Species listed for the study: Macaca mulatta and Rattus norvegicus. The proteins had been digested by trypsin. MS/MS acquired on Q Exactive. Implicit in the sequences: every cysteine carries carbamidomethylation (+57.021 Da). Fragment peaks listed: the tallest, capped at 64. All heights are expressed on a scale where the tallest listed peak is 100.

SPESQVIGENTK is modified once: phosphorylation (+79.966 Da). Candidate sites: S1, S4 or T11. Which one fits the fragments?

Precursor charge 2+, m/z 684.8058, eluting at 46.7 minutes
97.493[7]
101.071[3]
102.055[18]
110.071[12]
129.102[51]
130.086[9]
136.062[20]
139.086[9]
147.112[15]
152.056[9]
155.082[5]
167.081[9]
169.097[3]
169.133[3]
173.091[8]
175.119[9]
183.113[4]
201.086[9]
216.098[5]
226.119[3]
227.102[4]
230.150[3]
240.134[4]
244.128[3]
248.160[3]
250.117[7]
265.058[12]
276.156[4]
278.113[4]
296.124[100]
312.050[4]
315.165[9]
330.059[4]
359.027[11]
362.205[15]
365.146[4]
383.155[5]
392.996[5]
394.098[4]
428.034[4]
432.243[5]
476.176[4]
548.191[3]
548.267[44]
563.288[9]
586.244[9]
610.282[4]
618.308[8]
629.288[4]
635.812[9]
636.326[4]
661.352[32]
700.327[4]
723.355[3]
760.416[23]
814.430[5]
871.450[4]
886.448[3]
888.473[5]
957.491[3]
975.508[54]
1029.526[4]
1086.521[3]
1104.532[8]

S1 accounts for b2 at 265.058, b3 at 394.098 and y9 at 975.508, which S4 cannot do. A modification at S1 accounts for y5 at 548.267, y6 at 661.352 and y9 at 975.508, whereas one at T11 does not. The site of modification is S1; the peptide is S(ph)PESQVIGENTK.

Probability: 0.99
Assignments:
ion	m/z
Q immonium	101.071
E immonium	102.055
y1-18	129.102
y1-17	130.086
y1	147.112
b2-98	167.081
int. SQ	216.098
int. PE	227.102
y2-18	230.150
y2	248.160
b2	265.058
b3-98	296.124
int. SQV	315.165
y3	362.205
b4-98	383.155
b3	394.098
y5	548.267
b6-98	610.282
p-98(2+)	635.812
y6	661.352
b7-98	723.355
y7	760.416
y8-17	871.450
y8	888.473
y9-18	957.491
y9	975.508